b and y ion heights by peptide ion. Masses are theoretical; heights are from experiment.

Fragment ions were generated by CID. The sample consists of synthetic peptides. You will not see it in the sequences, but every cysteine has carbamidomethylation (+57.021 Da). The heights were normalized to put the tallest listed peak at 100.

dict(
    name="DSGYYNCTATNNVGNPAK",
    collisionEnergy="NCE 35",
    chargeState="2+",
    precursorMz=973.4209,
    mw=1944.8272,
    ions=[(914.47,100,"y9"),(1360.63,88,"y13"),(486.27,73,"y5"),(985.51,66,"y10"),(1086.55,66,"y11"),(1361.51,62,"b12"),(1246.58,59,"y12"),(1631.64,56,"b15"),(1460.57,55,"b13"),(813.42,53,"y8"),(762.35,42,"y14^2"),(915.91,42,"y17^2"),(315.20,40,"y3"),(1247.46,39,"b11"),(872.39,38,"y16^2"),(699.38,37,"y7"),(1523.69,33,"y14"),(586.21,26,"b5"),(700.26,26,"b6"),(1032.37,25,"b9"),(585.34,24,"y6"),(860.29,23,"b7"),(1133.42,17,"b10"),(961.34,15,"b8"),(429.25,13,"y4"),(843.88,13,"y15^2"),(423.15,9,"b4"),(1799.73,9,"b17"),(1517.60,8,"b14"),(680.82,4,"y13^2"),(623.80,3,"y12^2"),(1728.69,1,"b16")]
)

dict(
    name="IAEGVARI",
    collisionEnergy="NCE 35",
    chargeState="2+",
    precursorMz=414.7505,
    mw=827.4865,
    ions=[(644.37,100,"y6"),(185.13,49,"b2"),(515.33,44,"y5"),(359.24,35,"y3"),(349.20,30,"b7^2"),(314.17,25,"b3"),(470.26,19,"b5"),(697.40,16,"b7"),(715.41,16,"y7"),(322.69,13,"y6^2"),(288.20,11,"y2"),(358.21,11,"y7^2"),(458.31,9,"y4"),(371.19,7,"b4"),(132.10,4,"y1"),(541.30,3,"b6"),(229.66,2,"y4^2")]
)

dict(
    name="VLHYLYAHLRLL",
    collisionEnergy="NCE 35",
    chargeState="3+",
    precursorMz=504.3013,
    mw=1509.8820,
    ions=[(649.87,100,"y10^2"),(581.34,89,"y9^2"),(513.28,32,"b4"),(514.37,25,"y4"),(326.22,18,"y5^2"),(350.22,18,"b3"),(626.37,14,"b5"),(651.43,14,"y5"),(690.40,14,"b11^2"),(706.41,14,"y11^2"),(443.27,11,"y7^2"),(860.47,11,"b7"),(213.16,7,"b2"),(361.74,7,"y6^2"),(401.29,7,"y3"),(722.47,7,"y6"),(245.19,4,"y2"),(430.74,4,"b7^2"),(633.86,4,"b10^2"),(885.53,4,"y7"),(998.61,4,"y8")]
)

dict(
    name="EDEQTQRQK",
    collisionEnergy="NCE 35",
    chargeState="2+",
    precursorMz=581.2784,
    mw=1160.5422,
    ions=[(459.24,100,"y7^2"),(559.33,59,"y4"),(516.76,44,"y8^2"),(508.23,26,"b8^2"),(660.38,22,"y5"),(502.18,15,"b4"),(1015.44,15,"b8"),(394.72,11,"y6^2"),(431.27,11,"y3"),(887.39,11,"b7"),(788.44,7,"y6"),(245.08,4,"b2"),(275.17,4,"y2"),(917.48,4,"y7")]
)

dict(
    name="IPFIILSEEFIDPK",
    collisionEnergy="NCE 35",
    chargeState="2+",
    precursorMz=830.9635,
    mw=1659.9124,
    ions=[(964.46,100,"y8"),(774.42,85,"y13^2"),(1077.55,83,"y9"),(1417.76,76,"b12"),(1190.63,74,"y10"),(584.38,50,"b5"),(1302.73,47,"b11"),(1303.71,44,"y11"),(1189.65,41,"b10"),(471.30,39,"b4"),(697.46,39,"b6"),(748.39,39,"y6"),(244.17,38,"y2"),(784.50,36,"b7"),(358.21,27,"b3"),(472.28,26,"y4"),(725.90,24,"y12^2"),(1042.58,24,"b9"),(359.19,23,"y3"),(619.34,21,"y5"),(877.43,21,"y7"),(1450.78,17,"y12"),(1514.81,14,"b13"),(652.36,9,"y11^2"),(913.54,9,"b8"),(539.28,8,"y9^2"),(482.73,6,"y8^2"),(439.22,5,"y7^2"),(1547.84,3,"y13")]
)

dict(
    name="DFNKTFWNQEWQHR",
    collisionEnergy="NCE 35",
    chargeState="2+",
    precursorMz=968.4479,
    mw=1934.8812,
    ions=[(910.93,100,"y13^2"),(1183.54,68,"y8"),(1330.61,59,"y9"),(1431.66,57,"y10"),(997.46,56,"y7"),(626.32,44,"y4"),(837.40,27,"y12^2"),(883.42,27,"y6"),(780.38,26,"y11^2"),(755.36,23,"y5"),(939.44,16,"b7"),(440.24,14,"y3"),(606.29,13,"b5"),(1761.78,12,"b13"),(753.36,10,"b6"),(312.18,9,"y2"),(1310.58,9,"b10"),(505.24,7,"b4"),(1624.72,6,"b12"),(716.33,5,"y10^2"),(1496.66,5,"b11"),(377.15,4,"b3"),(1053.48,4,"b8"),(1181.54,4,"b9"),(527.24,3,"b8^2"),(591.27,2,"b9^2"),(665.81,2,"y9^2"),(812.86,2,"b12^2"),(881.39,2,"b13^2"),(1559.75,2,"y11"),(470.22,1,"b7^2"),(748.83,1,"b11^2")]
)

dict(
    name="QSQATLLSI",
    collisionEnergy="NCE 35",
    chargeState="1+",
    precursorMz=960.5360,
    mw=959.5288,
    ions=[(742.41,100,"b7"),(829.44,69,"b8"),(629.33,33,"b6"),(745.45,8,"y7"),(516.24,5,"b5"),(415.19,4,"b4"),(546.35,4,"y5"),(344.16,3,"b3"),(617.39,3,"y6"),(445.30,2,"y4")]
)

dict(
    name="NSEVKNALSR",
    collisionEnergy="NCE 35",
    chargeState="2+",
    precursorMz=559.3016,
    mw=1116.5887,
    ions=[(688.41,100,"y6"),(787.48,76,"y7"),(502.28,51,"y9^2"),(331.12,41,"b3"),(202.08,24,"b2"),(446.27,23,"y4"),(394.24,18,"y7^2"),(458.76,18,"y8^2"),(916.52,18,"y8"),(430.19,17,"b4"),(375.24,13,"y3"),(262.15,11,"y2"),(856.45,6,"b8"),(175.12,5,"y1"),(672.33,5,"b6"),(743.37,4,"b7"),(344.71,3,"y6^2"),(943.48,3,"b9"),(336.67,1,"b6^2"),(1003.55,1,"y9")]
)

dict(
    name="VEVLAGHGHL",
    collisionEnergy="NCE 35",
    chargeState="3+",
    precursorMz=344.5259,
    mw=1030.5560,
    ions=[(402.23,100,"y8^2"),(466.75,31,"y9^2"),(229.12,25,"b2"),(352.70,10,"y7^2"),(591.30,8,"y6"),(296.15,5,"y6^2"),(328.19,5,"b3"),(450.74,4,"b9^2"),(520.26,3,"y5"),(326.18,2,"y3"),(232.12,1,"y4^2"),(260.63,1,"y5^2")]
)

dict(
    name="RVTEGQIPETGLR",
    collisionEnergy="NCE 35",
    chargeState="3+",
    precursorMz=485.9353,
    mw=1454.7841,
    ions=[(336.69,100,"y6^2"),(672.37,87,"y6"),(392.72,47,"b7^2"),(671.35,38,"b6"),(393.23,35,"y7^2"),(784.43,34,"b7"),(785.45,17,"y7"),(556.29,4,"b10^2"),(446.27,3,"y4"),(345.22,2,"y3"),(441.25,2,"b8^2"),(575.31,2,"y5")]
)